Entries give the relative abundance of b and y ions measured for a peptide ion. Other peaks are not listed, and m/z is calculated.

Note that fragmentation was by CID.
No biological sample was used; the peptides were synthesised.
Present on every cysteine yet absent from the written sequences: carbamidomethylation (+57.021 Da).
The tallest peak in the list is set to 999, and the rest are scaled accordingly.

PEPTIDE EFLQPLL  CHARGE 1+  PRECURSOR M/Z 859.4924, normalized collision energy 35
245.186 10 "y(2)",
277.118 100 "b(2)",
342.239 809 "y(3)",
390.202 230 "b(3)",
470.297 170 "y(4)",
518.261 969 "b(4)",
583.381 120 "y(5)",
615.314 170 "b(5)",
728.398 999 "b(6)",
730.450 70 "y(6)"

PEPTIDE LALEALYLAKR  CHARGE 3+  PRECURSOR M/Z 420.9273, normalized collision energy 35
185.128 70 "b(2)",
325.703 20 "y(5)^2",
382.245 10 "y(6)^2",
482.285 80 "y(8)^2",
538.827 999 "y(9)^2",
574.345 150 "y(10)^2"

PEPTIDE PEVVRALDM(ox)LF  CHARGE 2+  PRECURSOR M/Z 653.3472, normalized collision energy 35
227.103 40 "b(2)",
279.170 40 "y(2)",
326.171 50 "b(3)",
383.235 30 "b(7)^2",
425.239 20 "b(4)",
426.206 60 "y(3)",
441.231 50 "y(7)^2",
490.765 20 "y(8)^2",
514.266 999 "b(9)^2",
540.299 210 "y(9)^2",
541.233 90 "y(4)",
570.808 450 "b(10)^2",
581.341 120 "b(5)",
604.821 20 "y(10)^2",
725.354 30 "y(6)",
765.462 280 "b(7)",
880.489 170 "b(8)",
881.455 150 "y(7)",
980.523 70 "y(8)",
1027.524 150 "b(9)",
1079.592 100 "y(9)",
1140.608 30 "b(10)",
1208.634 10 "y(10)"

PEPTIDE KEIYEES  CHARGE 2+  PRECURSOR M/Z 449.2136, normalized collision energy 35
235.092 140 "y(2)",
258.145 30 "b(2)",
332.171 10 "b(5)^2",
364.135 140 "y(3)",
371.229 500 "b(3)",
396.692 220 "b(6)^2",
527.198 300 "y(4)",
534.292 250 "b(4)",
640.282 60 "y(5)",
663.335 450 "b(5)",
769.325 70 "y(6)",
792.377 999 "b(6)"

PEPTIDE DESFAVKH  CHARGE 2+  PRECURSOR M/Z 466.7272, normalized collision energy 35
156.077 589 "y(1)",
227.642 30 "y(4)^2",
245.077 649 "b(2)",
284.172 190 "y(2)",
301.176 30 "y(5)^2",
332.109 210 "b(3)",
344.692 849 "y(6)^2",
383.240 180 "y(3)",
409.214 769 "y(7)^2",
454.277 509 "y(4)",
479.177 30 "b(4)",
550.214 180 "b(5)",
601.346 460 "y(5)",
649.283 260 "b(6)",
688.378 999 "y(6)",
777.378 40 "b(7)"

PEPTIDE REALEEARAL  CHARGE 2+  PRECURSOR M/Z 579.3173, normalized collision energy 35
203.139 40 "y(2)",
286.151 50 "b(2)",
357.188 40 "b(3)",
359.240 20 "y(3)",
400.201 10 "b(7)^2",
430.277 999 "y(4)",
470.272 100 "b(4)",
478.251 529 "b(8)^2",
513.770 120 "b(9)^2",
559.320 220 "y(5)",
599.315 320 "b(5)",
688.362 50 "y(6)",
728.357 889 "b(6)",
799.394 120 "b(7)",
801.446 60 "y(7)",
872.484 160 "y(8)",
1001.526 130 "y(9)"